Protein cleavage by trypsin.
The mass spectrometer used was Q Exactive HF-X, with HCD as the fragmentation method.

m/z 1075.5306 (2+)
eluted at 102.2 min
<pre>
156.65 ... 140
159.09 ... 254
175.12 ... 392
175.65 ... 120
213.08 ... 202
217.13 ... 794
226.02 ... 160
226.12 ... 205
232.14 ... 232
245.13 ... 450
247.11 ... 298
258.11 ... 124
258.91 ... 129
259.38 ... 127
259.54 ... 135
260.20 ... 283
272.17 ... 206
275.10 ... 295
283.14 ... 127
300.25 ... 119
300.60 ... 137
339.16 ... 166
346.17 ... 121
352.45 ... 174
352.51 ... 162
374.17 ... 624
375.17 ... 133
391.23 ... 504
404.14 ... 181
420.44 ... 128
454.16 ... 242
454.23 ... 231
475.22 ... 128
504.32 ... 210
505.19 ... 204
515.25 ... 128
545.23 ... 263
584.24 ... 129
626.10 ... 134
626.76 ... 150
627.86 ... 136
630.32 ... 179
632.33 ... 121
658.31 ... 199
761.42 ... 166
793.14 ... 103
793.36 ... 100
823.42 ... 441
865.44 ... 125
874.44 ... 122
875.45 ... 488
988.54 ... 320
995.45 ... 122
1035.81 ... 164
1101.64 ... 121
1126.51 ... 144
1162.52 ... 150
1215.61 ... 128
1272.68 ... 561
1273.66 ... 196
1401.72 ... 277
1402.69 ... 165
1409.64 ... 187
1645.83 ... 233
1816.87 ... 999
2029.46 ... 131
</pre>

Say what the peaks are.
internal-EIM 374.17
y11 1272.68
y3 391.23
y7 875.45
y14^2+ 823.42
y8 988.54
a2 247.11
b2 275.10
y2 260.20
y12 1401.72
internal-PFEGN 545.23
y14 1645.83
y4 504.32
b4 505.19
internal-PFEGNL 658.31
b3 404.14
y6 761.42
b10 1162.52
y11-H2O^2+ 627.86
b5-H2O 584.24
y15-NH3^2+ 865.44
y9 1101.64
internal-TPF 346.17

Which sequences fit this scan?
[Gln->pyro-Glu]-QYETPFEGNLINQEIMLK (99%)

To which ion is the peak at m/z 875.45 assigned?
m/z: 875.45 | Ion: y7 | Description: the last 7 residues (NQEIMLK), charge 1+

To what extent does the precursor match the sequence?
With a calculated m/z of 1075.5274, the error comes to +3.0 ppm.